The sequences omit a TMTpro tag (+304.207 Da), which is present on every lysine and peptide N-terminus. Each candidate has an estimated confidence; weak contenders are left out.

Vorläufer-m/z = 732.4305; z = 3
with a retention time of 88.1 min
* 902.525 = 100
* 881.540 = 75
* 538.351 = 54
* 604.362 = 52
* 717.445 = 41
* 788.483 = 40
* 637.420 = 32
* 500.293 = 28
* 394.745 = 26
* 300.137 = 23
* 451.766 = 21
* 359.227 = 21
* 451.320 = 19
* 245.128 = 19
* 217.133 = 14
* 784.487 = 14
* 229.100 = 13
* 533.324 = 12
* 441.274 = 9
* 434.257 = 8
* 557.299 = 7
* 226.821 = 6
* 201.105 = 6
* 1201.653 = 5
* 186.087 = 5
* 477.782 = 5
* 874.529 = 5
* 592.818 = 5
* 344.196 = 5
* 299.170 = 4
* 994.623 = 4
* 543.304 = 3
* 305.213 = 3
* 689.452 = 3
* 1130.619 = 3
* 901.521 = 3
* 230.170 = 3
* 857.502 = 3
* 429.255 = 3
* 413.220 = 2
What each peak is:
451.320	y(1)+
538.351	y(2)+
637.420	y(3)+
784.487	y(4)+
881.540	y(5)+
441.274	y(5)++
994.623	y(6)+
434.257	b(1)+
533.324	b(2)+
604.362	b(3)+
717.445	b(4)+
788.483	b(5)+
902.525	b(6)+
1130.619	b(8)+
1201.653	b(9)+
689.452	a(4)+
874.529	a(6)+
186.087	AN internal
201.105	PM-CO internal
217.133	PF-CO internal
229.100	PM internal
245.128	PF internal
299.170	IAN internal
300.137	PMA internal
344.196	PFV internal
413.220	PMAL internal
305.213	tag ion
Best match: EVAIANPMALPFVSK
Reliability: near certain
Alternative assignments: none
Modified residues: only the fixed ones
Molecular formula: C89[13C]14H169N19[15N]4O26S
Error: +0.7 ppm
Share of listed intensity explained: 81%
Bond coverage: 13 of 14
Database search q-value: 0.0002
Measured neutral mass: 2194.270 Da

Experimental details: Proteins were subjected to digestion with trypsin. The mass spectrometer used for acquisition was Orbitrap Fusion Lumos.